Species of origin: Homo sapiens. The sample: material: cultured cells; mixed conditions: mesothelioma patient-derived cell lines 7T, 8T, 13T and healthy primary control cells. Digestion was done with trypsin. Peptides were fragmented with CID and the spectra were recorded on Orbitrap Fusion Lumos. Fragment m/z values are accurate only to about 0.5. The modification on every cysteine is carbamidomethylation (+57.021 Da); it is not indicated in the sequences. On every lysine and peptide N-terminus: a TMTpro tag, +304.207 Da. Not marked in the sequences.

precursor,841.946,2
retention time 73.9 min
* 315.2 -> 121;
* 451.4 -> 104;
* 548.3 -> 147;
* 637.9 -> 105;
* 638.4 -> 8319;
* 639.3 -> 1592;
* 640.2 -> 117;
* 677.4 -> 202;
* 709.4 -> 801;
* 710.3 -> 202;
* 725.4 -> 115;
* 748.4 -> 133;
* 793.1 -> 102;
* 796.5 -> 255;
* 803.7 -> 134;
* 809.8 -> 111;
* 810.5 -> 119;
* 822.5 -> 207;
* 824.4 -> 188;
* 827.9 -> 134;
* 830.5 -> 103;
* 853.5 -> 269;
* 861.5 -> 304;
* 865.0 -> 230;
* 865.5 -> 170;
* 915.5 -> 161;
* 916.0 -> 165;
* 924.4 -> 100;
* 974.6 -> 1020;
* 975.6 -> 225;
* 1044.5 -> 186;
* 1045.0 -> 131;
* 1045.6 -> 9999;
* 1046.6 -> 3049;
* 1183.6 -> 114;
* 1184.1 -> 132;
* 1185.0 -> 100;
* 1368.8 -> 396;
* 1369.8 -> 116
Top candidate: ADAEAVLAPPEPAQ
Conf.: 90%
Modifications: only the fixed ones; Chemical formula: C68[13C]7H120N16[15N]2O25; Monoisotopic mass: 1681.8848 Da; Explained intensity: 87%; Cleavages seen: 4 of 13; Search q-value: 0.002; From protein: Immunity-related GTPase family Q protein (IRGQ, Q8WZA9); Species: Homo sapiens; Measured neutral mass: 1681.877 Da; Stretches of unproven order: A1-V6, P9-E11, P12-Q14
Assignments: y3 +PAQ = 315.2; y6 +PPE = 638.4; y7 +A = 709.4; y8 +L = 822.5; b6 = 861.5; b7 +L = 974.6; b8 +A = 1045.6; b11 +PPE = 1368.8; y6 isotope = 639.3; y7 isotope = 710.3; b8 isotope = 1046.6; b11 isotope = 1369.8